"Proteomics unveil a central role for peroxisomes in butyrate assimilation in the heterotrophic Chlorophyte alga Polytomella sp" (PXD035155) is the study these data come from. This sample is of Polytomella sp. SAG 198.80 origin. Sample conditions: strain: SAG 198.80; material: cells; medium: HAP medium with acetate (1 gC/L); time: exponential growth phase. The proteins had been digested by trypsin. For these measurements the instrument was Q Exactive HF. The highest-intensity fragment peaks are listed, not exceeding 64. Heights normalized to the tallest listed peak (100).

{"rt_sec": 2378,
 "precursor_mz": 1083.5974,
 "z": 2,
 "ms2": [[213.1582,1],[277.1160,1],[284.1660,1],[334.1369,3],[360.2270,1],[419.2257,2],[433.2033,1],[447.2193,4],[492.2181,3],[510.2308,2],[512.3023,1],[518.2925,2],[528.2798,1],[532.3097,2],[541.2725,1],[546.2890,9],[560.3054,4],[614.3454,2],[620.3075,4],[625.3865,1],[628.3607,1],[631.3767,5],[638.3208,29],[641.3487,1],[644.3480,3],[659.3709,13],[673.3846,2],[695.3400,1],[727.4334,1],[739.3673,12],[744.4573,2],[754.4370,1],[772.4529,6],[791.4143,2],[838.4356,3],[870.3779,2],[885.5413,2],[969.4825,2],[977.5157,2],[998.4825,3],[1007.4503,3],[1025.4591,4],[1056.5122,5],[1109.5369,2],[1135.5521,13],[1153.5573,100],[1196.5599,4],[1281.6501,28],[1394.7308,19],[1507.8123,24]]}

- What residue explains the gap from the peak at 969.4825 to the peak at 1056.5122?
  gap=87.0297; residue=serine (S); residue mass=87.0320

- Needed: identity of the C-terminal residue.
  K (lysine).

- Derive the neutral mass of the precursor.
  Taking the proton mass 1.00728 off the m/z and then multiplying by 2 gives 2165.180 Da.

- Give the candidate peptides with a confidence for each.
  VIFEGILLKPSMVTPGAEHK, 99%

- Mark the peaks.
  y2 284.1660, y5 541.2725, y6 638.3208, y7 739.3673, y8 838.4356, y9 969.4825, y10 1056.5122, y11 1153.5573, y12 1281.6501, y13 1394.7308, y14 1507.8123, y18^2+ 977.5157, b2 213.1582, b3 360.2270, b5 546.2890, b6 659.3709, b7 772.4529, b8 885.5413, y6-H2O 620.3075, y11-H2O 1135.5521, b5-H2O 528.2798, b7-H2O 754.4370, a5 518.2925, a6 631.3767, a7 744.4573, internal-FE 277.1160, internal-FEG 334.1369, internal-IFEG 447.2193, internal-PGAEH 492.2181

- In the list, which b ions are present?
  b2, b3, b5, b6, b7 and b8.

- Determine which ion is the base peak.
  The m/z 1153.5573 peak is y11, meaning the last 11 residues (PSMVTPGAEHK), charge 1+.

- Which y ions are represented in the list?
  y2, y5, y6, y7, y8, y9, y10, y11, y12, y13, y14 and y18.

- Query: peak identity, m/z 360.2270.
  It is b3 at m/z 360.2270: the first 3 residues (VIF), charge 1+.